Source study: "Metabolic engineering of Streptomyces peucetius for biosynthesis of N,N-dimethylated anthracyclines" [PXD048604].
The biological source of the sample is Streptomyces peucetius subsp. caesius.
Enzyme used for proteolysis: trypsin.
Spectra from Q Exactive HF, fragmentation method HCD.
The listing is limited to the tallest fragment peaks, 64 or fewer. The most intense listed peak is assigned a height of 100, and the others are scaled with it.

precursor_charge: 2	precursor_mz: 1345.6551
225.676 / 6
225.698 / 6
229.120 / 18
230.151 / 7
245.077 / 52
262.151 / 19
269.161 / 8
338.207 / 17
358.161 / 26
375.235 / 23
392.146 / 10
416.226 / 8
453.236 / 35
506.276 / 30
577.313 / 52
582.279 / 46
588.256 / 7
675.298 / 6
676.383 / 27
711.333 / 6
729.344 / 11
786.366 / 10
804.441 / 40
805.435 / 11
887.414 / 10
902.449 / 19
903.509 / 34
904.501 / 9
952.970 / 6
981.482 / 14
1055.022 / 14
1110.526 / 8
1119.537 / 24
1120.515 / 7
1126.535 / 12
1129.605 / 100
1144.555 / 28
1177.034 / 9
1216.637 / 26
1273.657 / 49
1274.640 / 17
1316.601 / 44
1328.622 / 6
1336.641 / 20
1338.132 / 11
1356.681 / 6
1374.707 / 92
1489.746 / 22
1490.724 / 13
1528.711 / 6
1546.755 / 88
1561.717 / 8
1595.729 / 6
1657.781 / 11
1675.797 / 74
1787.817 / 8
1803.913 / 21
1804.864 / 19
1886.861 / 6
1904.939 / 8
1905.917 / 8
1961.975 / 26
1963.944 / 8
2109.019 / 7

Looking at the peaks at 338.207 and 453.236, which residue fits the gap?
The gap comes to 115.029. The residue that fits is aspartate (D), residue mass 115.027.

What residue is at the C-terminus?
It is arginine (R).

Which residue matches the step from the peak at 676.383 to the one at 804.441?
The distance between the peaks is 128.058, which fits the residue mass of glutamine (Q), 128.059.

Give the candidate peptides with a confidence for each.
[Gln->pyro-Glu]-QIIDEFGTKEGDTGSPEVQVAMLSR (0.99)

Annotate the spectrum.
262.151: y2 +SR, 375.235: y3 +L, 506.276: y4 +M, 577.313: y5 +A, 676.383: y6 +V, 804.441: y7 +Q, 903.509: y8 +V, 1129.605: y10 +PE, 1216.637: y11 +S, 1273.657: y12 +G, 1374.707: y13 +T, 1546.755: y15 +GD, 1675.797: y16 +E, 902.449: y17^2 +K, 1904.939: y18 +T, 952.970: y18^2, 1961.975: y19 +G, 981.482: y19^2, 2109.019: y20 +F, 1055.022: y20^2, 1119.537: y21^2 +E, 338.207: b3 +[Gln->pyro-Glu]-QII, 453.236: b4 +D, 582.279: b5 +E, 729.344: b6 +F, 786.366: b7 +G, 887.414: b8 +T, 1144.555: b10 +KE, 1316.601: b12 +GD, 1561.717: b15 +TGS, 1886.861: b18 +PEV, 1657.781: y16-H2O, 1110.526: y21-H2O^2, 711.333: b6-H2O, 1126.535: b10-H2O, 1336.641: prec-H2O^2, 229.120: int(ID), 230.151: int(TK), 245.077: int(DE), 358.161: int(IDE), 392.146: int(DEF)

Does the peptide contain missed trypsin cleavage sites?
Number missed: 1, directly after K9.